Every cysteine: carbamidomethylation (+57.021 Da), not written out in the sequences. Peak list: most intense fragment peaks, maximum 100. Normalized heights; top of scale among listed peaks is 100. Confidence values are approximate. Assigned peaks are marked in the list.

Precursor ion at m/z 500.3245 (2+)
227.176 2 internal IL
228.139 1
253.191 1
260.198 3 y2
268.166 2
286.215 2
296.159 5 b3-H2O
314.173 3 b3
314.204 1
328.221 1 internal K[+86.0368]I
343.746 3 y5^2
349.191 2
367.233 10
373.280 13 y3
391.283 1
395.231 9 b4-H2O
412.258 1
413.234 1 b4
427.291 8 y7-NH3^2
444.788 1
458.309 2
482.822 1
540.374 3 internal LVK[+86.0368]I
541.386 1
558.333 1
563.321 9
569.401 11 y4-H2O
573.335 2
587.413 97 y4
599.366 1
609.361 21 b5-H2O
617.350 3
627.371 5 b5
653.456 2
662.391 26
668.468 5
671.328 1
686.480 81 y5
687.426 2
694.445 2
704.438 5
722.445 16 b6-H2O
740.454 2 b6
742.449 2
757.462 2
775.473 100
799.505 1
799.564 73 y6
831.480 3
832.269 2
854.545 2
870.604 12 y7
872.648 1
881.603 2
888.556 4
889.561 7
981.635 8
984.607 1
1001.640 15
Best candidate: EALVK[+86.0368]ILK
Estimated confidence: 90%
Other contenders: -
PTMs: hydroxyisobutyrylation on K5 | Monoisotopic mass: 998.6376 Da | Share of listed intensity explained: 61% | Bonds covered: 6 of 7 | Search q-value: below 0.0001 | From protein: Inter alpha-trypsin inhibitor, heavy chain 4 (Itih4, A6X935) | Position in protein: 295-302 | Protein's organism: Mus musculus

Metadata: The material is from Mus musculus. Conditions of this sample: material: kidney. Digestion of the proteins employed trypsin. MS used: timsTOF Pro. Note that fragments of known charge are reported as if singly charged.